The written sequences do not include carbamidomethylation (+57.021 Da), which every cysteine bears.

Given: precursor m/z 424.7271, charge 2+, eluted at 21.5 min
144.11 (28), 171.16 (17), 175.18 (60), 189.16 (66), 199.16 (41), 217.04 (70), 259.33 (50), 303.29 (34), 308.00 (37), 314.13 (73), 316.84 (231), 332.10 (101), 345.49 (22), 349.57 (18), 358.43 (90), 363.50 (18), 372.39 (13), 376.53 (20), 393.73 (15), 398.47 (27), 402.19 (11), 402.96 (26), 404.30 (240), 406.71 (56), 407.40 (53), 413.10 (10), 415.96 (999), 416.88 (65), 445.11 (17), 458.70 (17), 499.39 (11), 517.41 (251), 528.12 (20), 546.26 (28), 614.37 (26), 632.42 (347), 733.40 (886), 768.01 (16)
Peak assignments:
| m/z | ion |
|---|---|
| 175.18 | y1 |
| 303.29 | y2 |
| 404.30 | y3 |
| 517.41 | y4 |
| 259.33 | y4²⁺ |
| 632.42 | y5 |
| 316.84 | y5²⁺ |
| 733.40 | y6 |
| 217.04 | b2 |
| 332.10 | b3 |
| 546.26 | b5 |
| 499.39 | y4-H2O |
| 614.37 | y5-H2O |
| 358.43 | y6-H2O²⁺ |
| 199.16 | b2-H2O |
| 314.13 | b3-H2O |
| 189.16 | a2 |
| 415.96 | precursor-H2O²⁺ |
Candidates, best first: {"DTDLTKR": "secure, 99%"}
Elemental formula: C34H61N11O14
Calculated monoisotopic mass: 847.4399 Da
Explained intensity: 88%
Bond coverage: 6 of 6
Species: Nephila pilipes

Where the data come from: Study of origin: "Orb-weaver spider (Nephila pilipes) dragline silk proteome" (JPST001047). Sample from Nephila pilipes. Dragline silk proteins analysed by LC-MS/MS on an LTQ Orbitrap. Conditions of this sample: material: dragline silk. The digest was prepared with trypsin. The instrument used was LTQ Orbitrap. MS2 resolution: low (0.5 m/z tolerance).